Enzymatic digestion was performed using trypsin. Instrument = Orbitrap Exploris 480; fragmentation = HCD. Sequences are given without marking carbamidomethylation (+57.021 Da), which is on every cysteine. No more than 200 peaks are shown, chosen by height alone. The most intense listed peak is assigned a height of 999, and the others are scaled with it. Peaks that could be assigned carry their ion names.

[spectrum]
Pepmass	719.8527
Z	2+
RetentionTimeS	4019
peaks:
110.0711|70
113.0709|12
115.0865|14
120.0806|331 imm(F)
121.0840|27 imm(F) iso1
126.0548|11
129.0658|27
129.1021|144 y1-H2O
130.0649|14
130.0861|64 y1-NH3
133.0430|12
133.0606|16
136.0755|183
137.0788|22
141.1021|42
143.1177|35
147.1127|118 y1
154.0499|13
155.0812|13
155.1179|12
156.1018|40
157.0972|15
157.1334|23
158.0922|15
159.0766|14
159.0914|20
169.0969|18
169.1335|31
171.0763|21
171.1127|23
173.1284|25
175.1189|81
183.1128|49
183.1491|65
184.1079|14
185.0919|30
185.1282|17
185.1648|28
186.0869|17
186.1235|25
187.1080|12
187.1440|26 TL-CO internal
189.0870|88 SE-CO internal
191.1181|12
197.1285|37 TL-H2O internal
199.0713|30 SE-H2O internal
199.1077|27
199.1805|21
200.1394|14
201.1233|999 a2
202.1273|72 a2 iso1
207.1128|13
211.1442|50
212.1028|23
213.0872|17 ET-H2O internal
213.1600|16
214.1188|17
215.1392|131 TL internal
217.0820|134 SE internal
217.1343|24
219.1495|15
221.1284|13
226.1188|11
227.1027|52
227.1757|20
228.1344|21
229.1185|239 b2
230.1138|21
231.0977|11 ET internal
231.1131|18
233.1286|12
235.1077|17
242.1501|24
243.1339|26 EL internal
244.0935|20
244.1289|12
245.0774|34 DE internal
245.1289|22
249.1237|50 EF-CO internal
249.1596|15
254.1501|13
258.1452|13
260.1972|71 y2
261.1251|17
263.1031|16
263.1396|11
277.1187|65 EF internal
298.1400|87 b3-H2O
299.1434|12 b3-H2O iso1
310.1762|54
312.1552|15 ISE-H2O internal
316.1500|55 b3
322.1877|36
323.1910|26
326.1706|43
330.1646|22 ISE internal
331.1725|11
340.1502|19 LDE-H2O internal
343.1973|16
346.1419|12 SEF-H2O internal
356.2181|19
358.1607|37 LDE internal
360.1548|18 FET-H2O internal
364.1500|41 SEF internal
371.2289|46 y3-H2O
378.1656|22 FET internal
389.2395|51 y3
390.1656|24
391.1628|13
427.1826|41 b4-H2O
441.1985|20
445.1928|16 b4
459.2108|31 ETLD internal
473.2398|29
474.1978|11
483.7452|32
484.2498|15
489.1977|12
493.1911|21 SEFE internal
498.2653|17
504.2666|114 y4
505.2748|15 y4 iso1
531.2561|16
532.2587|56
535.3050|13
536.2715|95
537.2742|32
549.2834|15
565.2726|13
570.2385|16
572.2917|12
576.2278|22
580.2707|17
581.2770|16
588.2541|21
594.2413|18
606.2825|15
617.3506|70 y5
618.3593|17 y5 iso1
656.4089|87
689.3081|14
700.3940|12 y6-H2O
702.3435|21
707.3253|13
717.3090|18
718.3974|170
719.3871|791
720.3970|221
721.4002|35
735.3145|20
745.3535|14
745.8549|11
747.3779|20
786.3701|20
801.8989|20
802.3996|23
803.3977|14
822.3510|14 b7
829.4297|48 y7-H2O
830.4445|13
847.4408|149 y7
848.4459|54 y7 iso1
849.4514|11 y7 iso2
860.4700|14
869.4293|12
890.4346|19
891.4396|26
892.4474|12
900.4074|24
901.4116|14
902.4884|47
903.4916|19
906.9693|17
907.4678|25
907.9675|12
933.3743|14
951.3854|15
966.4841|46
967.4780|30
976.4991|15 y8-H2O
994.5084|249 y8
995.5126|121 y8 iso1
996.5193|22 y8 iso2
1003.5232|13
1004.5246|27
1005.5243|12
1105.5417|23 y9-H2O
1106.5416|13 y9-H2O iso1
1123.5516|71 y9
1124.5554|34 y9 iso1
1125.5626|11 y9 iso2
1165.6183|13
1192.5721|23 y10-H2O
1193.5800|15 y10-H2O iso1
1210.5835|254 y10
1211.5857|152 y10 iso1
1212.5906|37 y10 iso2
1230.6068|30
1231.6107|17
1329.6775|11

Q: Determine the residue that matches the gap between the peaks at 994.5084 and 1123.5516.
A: Subtraction gives 129.0432, which matches the residue mass of glutamate (E) (129.0426).

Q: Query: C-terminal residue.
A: The residue is lysine (K).

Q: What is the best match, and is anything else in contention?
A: DISEFETLDELK
Chance of being right: 99%